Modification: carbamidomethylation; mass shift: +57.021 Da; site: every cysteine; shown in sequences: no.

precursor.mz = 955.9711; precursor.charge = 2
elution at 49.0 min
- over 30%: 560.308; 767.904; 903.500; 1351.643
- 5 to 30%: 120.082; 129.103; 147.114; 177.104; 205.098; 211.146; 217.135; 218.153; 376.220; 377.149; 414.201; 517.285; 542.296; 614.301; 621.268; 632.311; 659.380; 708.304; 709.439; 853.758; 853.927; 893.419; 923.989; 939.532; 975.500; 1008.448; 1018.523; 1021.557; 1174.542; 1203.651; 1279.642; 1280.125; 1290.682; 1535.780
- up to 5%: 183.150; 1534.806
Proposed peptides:
1. GFGDPFSGKDPFVPSSAAK [0.99]
Theoretical neutral mass: 1909.9210 Da | Bond coverage: 11 of 18 | From protein: Epidermal growth factor receptor substrate 15-like 1 (EPS15L1, Q9UBC2) | Residues: 830-848 | Neutral mass: 1909.928 Da
Marked peaks:
120.082: immonium F
129.103: y_1-18
147.114: y_1
177.104: a_2
205.098: b_2
218.153: y_2
376.220: y_4
377.149: b_4
414.201: int(PSSAA)
517.285: int(PFSGK)
542.296: y_6-18
560.308: y_6
621.268: b_6
632.311: int(PFSGKD)
659.380: y_7
708.304: b_7
767.904: y_15^2
853.927: y_17^2
893.419: b_9
903.500: y_9
1008.448: b_10
1018.523: y_10
1203.651: y_12
1290.682: y_13
1351.643: b_13
1534.806: y_15

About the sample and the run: Sample organism: Homo sapiens. Enzyme: trypsin. Fragment ions were generated by HCD.